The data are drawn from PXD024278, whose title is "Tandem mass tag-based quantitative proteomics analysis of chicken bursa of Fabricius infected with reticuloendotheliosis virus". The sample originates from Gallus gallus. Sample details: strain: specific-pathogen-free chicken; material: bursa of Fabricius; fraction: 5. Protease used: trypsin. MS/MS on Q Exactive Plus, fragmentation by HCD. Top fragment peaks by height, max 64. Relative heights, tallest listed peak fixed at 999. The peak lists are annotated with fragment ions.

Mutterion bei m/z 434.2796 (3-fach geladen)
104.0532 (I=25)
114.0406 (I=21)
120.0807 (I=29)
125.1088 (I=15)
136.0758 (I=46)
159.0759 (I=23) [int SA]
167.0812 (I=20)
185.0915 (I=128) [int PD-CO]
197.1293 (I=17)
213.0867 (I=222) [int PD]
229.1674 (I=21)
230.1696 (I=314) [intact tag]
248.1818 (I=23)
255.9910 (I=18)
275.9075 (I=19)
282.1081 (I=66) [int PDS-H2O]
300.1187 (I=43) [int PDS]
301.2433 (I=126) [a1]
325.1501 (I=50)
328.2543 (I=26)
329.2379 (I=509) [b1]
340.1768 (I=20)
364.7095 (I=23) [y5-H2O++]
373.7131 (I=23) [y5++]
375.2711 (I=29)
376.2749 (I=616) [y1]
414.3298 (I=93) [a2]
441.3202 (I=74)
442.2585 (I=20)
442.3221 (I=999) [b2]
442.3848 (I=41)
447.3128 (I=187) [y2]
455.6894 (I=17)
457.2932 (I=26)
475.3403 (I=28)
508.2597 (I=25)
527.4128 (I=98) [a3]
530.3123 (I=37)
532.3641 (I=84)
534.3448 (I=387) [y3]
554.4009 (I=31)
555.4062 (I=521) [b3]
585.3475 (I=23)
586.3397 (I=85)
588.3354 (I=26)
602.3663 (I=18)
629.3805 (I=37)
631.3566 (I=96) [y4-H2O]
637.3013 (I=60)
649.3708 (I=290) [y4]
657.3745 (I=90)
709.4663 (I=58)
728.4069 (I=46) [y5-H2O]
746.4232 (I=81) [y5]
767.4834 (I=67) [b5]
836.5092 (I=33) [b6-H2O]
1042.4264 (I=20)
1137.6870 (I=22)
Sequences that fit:
1. [TMT6plex]-VLIPDSAK[TMT6plex] (secure, 99%)
Mods: a TMT 6/10/11-plex tag on the N-terminus and a TMT 6/10/11-plex tag on K8
Chemical formula: C54[13C]8H107N11[15N]2O16
Error: +0.1 ppm
Share of listed intensity explained: 81%
Bonds covered: 7 of 7
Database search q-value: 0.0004
Observed mass: 1299.817 Da
Order taken from the database: none